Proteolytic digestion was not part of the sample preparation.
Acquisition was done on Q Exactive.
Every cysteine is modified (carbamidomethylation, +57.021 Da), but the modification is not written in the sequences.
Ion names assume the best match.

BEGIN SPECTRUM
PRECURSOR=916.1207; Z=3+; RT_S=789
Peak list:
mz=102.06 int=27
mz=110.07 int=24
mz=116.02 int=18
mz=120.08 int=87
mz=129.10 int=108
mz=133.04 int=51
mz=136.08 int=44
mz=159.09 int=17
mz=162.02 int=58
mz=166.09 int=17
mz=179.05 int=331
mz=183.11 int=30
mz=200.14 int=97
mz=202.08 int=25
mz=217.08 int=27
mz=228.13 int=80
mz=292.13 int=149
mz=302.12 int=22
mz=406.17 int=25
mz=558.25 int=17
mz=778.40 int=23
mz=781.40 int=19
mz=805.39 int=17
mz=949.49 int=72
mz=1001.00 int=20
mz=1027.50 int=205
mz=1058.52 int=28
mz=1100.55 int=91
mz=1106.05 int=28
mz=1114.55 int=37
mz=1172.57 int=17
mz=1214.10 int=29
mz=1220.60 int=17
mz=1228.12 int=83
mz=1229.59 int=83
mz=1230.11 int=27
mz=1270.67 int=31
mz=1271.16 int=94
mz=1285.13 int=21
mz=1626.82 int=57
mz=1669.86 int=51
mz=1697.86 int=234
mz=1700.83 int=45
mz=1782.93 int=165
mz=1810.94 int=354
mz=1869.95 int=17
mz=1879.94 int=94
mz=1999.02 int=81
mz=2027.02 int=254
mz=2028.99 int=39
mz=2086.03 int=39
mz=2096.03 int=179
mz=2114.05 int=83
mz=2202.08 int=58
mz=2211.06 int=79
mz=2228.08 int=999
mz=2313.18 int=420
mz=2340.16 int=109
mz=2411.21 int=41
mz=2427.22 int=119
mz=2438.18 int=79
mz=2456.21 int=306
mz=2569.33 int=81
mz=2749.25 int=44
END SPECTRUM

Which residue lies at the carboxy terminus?
Cysteine [C].

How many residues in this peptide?
The peptide is 24 residues long.

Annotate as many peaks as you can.
102.06 -> immonium E | 120.08 -> immonium F | 133.04 -> immonium C(cam) | 179.05 -> y1 | 200.14 -> internal NI-CO | 202.08 -> internal SN | 217.08 -> internal SE | 228.13 -> internal NI | 292.13 -> y2 | 406.17 -> y3 | 778.40 -> b13++ | 949.49 -> b17++ | 1027.50 -> b9 | 1114.55 -> b20++ | 1220.60 -> y21-NH3++ | 1228.12 -> b22++ | 1626.82 -> b14 | 1669.86 -> a15 | 1697.86 -> b15 | 1810.94 -> b16 | 1999.02 -> a18 | 2027.02 -> b18 | 2096.03 -> b19-H2O | 2114.05 -> b19 | 2211.06 -> b20-NH3 | 2228.08 -> b20 | 2438.18 -> b22-NH3

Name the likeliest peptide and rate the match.
AAFFTRAFDQIRMAAISESNINLC (confidence 99%)

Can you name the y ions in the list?
y1, y2 and y3.

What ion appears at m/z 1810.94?
The peak at m/z 1810.94 is b16: the first 16 residues (AAFFTRAFDQIRMAAI), charge 1+.

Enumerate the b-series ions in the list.
b9, b13, b14, b15, b16, b17, b18, b19, b20 and b22.

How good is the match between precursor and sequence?
Taking 916.1195 as the calculated m/z, the error equals +1.3 ppm.